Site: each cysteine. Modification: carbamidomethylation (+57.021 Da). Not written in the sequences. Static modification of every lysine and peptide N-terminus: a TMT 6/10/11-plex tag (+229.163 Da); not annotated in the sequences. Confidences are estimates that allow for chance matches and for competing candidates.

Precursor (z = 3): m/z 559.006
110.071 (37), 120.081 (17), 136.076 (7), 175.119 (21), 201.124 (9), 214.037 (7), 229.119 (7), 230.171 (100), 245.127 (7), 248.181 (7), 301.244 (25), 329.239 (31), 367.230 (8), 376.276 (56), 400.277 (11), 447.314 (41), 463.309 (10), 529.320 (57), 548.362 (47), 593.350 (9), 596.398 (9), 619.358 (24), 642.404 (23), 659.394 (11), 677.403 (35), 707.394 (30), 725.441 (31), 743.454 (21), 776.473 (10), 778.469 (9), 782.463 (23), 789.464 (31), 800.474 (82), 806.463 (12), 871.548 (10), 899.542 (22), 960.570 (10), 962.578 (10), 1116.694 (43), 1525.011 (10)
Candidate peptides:
* VAEITGVVETAK (prob. 99%)
Elemental formula: C69[13C]8H133N15[15N]2O23 | Calculated monoisotopic mass: 1673.9969 Da | Share of listed intensity explained: 67% | Backbone bonds with an ion: 11 of 11 | Protein: RNA polymerase-associated protein RTF1 homolog (RTF1, Q92541)
Assignments: 201.12 = VE-28 internal | 229.12 = VE internal | 230.17 = whole tag | 301.24 = a1 | 329.24 = b1 | 376.28 = y1 | 400.28 = b2 | 447.31 = y2 | 529.32 = b3 | 548.36 = y3 | 642.40 = b4 | 659.39 = y4-18 | 677.40 = y4 | 725.44 = b5-18 | 743.45 = b5 | 776.47 = y5 | 782.46 = b6-18 | 800.47 = b6 | 871.55 = a7 | 899.54 = b7

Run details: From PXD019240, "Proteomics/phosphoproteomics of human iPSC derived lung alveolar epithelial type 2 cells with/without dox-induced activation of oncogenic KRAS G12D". Sample from Homo sapiens. Sample details: strain: iPSC line with NKX2-1 GFP and SFTPC tdTomato reporters; material: iPSC-derived alveolar epithelial type 2 cells; genotype: doxycycline-inducible KRAS G12D in AAVS1; extract: whole proteome; tmt mix: doxycycline vs vehicle. Proteins were subjected to digestion with trypsin. Measurements were performed with Q Exactive HF-X as the instrument. Fragment m/z values are singly charged equivalents where a charge could be assigned, and as recorded otherwise.